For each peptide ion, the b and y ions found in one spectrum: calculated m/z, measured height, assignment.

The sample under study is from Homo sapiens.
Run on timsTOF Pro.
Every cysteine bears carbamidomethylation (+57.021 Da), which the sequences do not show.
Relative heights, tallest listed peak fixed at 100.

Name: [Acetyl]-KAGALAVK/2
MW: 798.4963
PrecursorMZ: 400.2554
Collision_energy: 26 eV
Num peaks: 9
242.150 27 b2
299.171 22 b3
370.208 66 b4
430.302 32 y4
483.293 32 b5
501.340 35 y5
554.330 21 b6
558.361 100 y6
629.398 66 y7

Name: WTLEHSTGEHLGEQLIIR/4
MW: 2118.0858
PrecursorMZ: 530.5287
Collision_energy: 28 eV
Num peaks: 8
401.287 81 y3
514.371 71 y4
642.430 73 y5
754.352 85 b6
771.472 70 y6
828.494 100 y7
859.945 83 y15 2+
941.578 84 y8

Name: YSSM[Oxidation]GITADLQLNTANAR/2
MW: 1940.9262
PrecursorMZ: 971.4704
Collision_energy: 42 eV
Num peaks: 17
360.199 59 y3
431.236 64 y4
485.170 46 b4
532.284 76 y5
542.192 56 b5
646.327 100 y6
655.276 27 b6
756.323 76 b7
759.411 43 y7
827.360 29 b8
887.469 71 y8
942.387 76 b9
1000.553 85 y9
1115.580 39 y10
1183.530 43 b11
1186.617 82 y11
1287.665 51 y12

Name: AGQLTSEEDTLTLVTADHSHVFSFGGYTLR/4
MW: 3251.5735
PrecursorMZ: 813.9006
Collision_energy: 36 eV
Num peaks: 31
257.124 32 b3
370.208 32 b4
471.256 34 b5
552.314 46 y4
609.336 70 y5
666.357 24 y6
685.846 40 y12 2+
754.376 31 y13 2+
811.889 53 y14 2+
813.425 47 y7
816.373 51 b8
847.408 10 y15 2+
897.932 72 y16 2+
900.457 66 y8
931.400 25 b9
947.466 40 y17 2+
1004.008 39 y18 2+
1032.448 58 b10
1047.526 37 y9
1054.532 100 y19 2+
1103.535 19 b21 2+
1111.074 44 y20 2+
1146.594 18 y10
1161.598 27 y21 2+
1219.111 13 y22 2+
1220.585 13 b23 2+
1246.580 34 b12
1283.632 32 y23 2+
1283.653 48 y11
1370.685 30 y12
1391.670 57 y25 2+

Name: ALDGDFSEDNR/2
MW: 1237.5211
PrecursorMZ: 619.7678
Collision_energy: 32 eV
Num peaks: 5
533.231 94 y4
620.263 100 y5
767.332 76 y6
939.380 96 y8
1054.407 48 y9

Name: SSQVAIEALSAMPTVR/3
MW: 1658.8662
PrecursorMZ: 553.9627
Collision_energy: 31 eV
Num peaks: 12
375.235 100 y3
402.198 80 b4
472.288 44 y4
473.235 65 b5
586.320 95 b6
603.328 62 y5
674.365 50 y6
715.362 72 b7
761.397 48 y7
786.399 34 b8
945.519 38 y9
1057.552 56 b11

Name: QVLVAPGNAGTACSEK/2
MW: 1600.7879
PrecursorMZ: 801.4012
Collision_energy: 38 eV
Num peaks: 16
341.218 44 b3
363.187 55 y3
440.287 73 b4
511.324 6 b5
523.218 25 y4
608.377 15 b6
695.303 39 y6
752.324 63 y7
823.361 61 y8
937.404 31 y9
994.426 41 y10
1079.584 42 b12
1091.479 49 y11
1162.516 100 y12
1261.584 17 y13
1374.668 27 y14

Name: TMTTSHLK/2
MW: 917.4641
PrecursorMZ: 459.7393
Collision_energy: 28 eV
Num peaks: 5
260.197 83 y2
484.288 28 y4
585.336 100 y5
686.383 52 y6
817.424 68 y7

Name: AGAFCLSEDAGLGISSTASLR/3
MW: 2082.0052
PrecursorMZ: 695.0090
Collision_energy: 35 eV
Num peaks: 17
417.738 41 y8 2+
446.272 29 y4
507.202 29 b5
547.320 58 y5
620.286 17 b6
634.352 29 y6
721.384 100 y7
732.370 91 y15 2+
834.468 67 y8
836.361 29 b8
891.489 56 y9
951.388 22 b9
1004.573 14 y10
1022.425 17 b10
1079.446 34 b11
1192.530 28 b12
1249.552 13 b13

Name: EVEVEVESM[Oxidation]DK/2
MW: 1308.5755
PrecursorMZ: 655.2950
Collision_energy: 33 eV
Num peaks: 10
358.161 23 b3
409.175 9 y3
496.207 30 y4
586.272 19 b5
625.250 72 y5
685.340 22 b6
724.318 27 y6
853.361 100 y7
952.429 22 y8
1081.472 13 y9

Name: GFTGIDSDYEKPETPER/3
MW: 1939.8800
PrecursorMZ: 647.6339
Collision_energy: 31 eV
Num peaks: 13
401.214 72 y3
493.251 50 y8 2+
502.262 45 y4
632.296 23 y10 2+
675.812 45 y11 2+
728.357 50 y6
733.326 40 y12 2+
789.868 62 y13 2+
818.378 47 y14 2+
819.370 11 b15 2+
856.452 37 y7
868.902 100 y15 2+
1148.558 36 y9

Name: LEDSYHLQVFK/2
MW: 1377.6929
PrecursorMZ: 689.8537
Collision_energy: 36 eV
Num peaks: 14
294.181 78 y2
445.193 86 b4
521.308 78 y4
608.256 100 b5
634.392 69 y5
745.315 76 b6
771.451 67 y6
858.399 73 b7
934.515 36 y7
986.458 60 b8
1085.526 57 b9
1136.573 89 y9
1232.595 20 b10
1265.616 39 y10

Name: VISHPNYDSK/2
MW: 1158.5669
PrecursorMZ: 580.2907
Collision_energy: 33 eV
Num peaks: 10
234.145 65 y2
437.251 68 b4
512.235 44 y4
626.278 100 y5
648.346 68 b6
723.331 46 y6
926.437 85 b8
947.422 7 y8
1013.469 34 b9
1060.506 58 y9

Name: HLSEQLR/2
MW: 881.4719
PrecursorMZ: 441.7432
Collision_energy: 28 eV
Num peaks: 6
251.150 50 b2
416.262 80 y3
545.304 47 y4
595.283 18 b5
632.336 82 y5
745.420 100 y6